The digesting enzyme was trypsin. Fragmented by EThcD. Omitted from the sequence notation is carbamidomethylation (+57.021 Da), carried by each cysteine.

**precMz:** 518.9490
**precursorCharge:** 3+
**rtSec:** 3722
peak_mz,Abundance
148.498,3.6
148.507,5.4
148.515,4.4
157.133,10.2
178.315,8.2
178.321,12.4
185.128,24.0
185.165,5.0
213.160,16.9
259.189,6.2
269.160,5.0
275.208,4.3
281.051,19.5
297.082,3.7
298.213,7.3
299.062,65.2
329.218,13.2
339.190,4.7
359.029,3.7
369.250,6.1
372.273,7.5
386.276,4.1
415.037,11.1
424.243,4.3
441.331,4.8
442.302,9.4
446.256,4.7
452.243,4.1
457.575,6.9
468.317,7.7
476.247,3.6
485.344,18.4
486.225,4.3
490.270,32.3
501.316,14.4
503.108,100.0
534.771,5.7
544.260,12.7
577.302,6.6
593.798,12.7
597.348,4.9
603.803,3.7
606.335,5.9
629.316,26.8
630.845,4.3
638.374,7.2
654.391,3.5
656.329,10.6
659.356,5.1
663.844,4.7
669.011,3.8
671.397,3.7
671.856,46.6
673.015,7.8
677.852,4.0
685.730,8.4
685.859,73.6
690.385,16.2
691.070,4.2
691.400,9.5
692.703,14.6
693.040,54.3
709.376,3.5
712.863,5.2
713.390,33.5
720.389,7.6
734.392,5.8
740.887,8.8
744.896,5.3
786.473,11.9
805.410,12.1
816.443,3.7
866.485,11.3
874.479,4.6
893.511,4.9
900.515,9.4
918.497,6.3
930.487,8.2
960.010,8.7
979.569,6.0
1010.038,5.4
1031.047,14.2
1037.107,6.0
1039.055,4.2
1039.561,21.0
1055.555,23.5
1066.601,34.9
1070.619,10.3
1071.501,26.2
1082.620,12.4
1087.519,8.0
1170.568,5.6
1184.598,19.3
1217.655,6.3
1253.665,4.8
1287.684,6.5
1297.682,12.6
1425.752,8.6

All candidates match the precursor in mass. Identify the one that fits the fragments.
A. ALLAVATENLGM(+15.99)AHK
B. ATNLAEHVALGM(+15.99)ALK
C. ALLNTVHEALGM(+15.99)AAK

Select A (ALLAVATENLGM(+15.99)AHK). Count the b, y, c and z ions that match: 23 for A, 3 for B and 10 for C.

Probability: 99%
Matched peaks:
685.859	y13++
629.316	y12++
1071.501	z10
185.128	b2
485.344	c5
593.798	y11++
544.260	y10++
786.473	c8
656.329	z6
1070.619	c11
157.133	a2
900.515	c9
1425.752	c14
1087.519	y10
468.317	b5
298.213	b3
457.575	y13+++
1287.684	c13-H
1217.655	c12
369.250	b4
734.392	z14++
1170.568	z11
269.160	z2+H
1253.665	b13-H2O
339.190	z3
486.225	z4
386.276	c4
677.852	z13++